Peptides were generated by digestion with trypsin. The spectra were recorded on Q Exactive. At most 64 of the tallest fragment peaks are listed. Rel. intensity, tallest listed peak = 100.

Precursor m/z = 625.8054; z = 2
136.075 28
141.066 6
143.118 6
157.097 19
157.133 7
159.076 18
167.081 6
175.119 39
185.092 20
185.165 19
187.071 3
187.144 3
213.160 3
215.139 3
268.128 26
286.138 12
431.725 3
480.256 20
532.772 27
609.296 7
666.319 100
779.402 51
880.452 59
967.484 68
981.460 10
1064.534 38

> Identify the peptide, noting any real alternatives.
  GEPSTLGEFASR	0.99

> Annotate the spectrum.
| m/z | ion |
|---|---|
| 175.12 | y1 |
| 480.26 | y4 |
| 609.30 | y5 |
| 666.32 | y6 |
| 779.40 | y7 |
| 880.45 | y8 |
| 967.48 | y9 |
| 1064.53 | y10 |
| 532.77 | y10++ |
| 187.07 | b2 |
| 431.73 | y8-H2O++ |
| 159.08 | a2 |
| 157.10 | PS-CO internal |
| 167.08 | PS-H2O internal |
| 185.09 | PS internal |
| 187.14 | TL-CO internal |
| 215.14 | TL internal |
| 268.13 | PST-H2O internal |
| 286.14 | PST internal |

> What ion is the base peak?
Identity of m/z 666.319: y6 - the last 6 residues (GEFASR), charge 1+.

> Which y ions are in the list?
y1, y4, y5, y6, y7, y8, y9 and y10.